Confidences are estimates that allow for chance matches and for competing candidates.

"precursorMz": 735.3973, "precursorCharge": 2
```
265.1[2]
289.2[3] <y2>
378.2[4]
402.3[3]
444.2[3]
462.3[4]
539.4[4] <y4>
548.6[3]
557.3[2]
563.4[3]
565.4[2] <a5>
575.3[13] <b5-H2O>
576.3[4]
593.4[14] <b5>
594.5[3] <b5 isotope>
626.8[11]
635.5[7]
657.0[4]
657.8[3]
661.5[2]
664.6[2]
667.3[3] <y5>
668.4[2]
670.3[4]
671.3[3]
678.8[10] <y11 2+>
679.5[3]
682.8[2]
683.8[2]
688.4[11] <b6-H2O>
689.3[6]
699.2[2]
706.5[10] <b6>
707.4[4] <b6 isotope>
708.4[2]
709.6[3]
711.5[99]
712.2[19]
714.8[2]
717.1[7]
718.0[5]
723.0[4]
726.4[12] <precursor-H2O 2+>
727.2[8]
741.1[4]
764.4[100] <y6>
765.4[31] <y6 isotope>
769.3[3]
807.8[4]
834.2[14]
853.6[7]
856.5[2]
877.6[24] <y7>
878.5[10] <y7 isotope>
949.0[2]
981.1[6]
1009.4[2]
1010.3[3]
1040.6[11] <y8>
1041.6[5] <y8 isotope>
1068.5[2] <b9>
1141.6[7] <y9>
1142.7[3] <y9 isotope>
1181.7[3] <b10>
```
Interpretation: ISQTYIPQHINR
Certainty: 0.99
Modified residues: none
Molecular formula: C65H104N20O19
Calculated monoisotopic mass: 1468.7787 Da
Precursor mass error: +0.9 ppm
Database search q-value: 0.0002
Species: Chlamydomonas reinhardtii
Neutral mass: 1468.780 Da
Stretches of unproven order: S2-Q3, N11-R12

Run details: Material from Chlamydomonas reinhardtii was analysed. Conditions of this sample: run type: fraction series; strain: UTEX 2337 (cell wall-less); material: whole cells; extract: nuclear extract (CelLytic PN kit); method: size exclusion fractionation (BioSep-SEC-s4000), Orbitrap Fusion; fraction: 27. Proteolytic enzyme: trypsin. The fragment scans are low resolution (about ±0.5 m/z).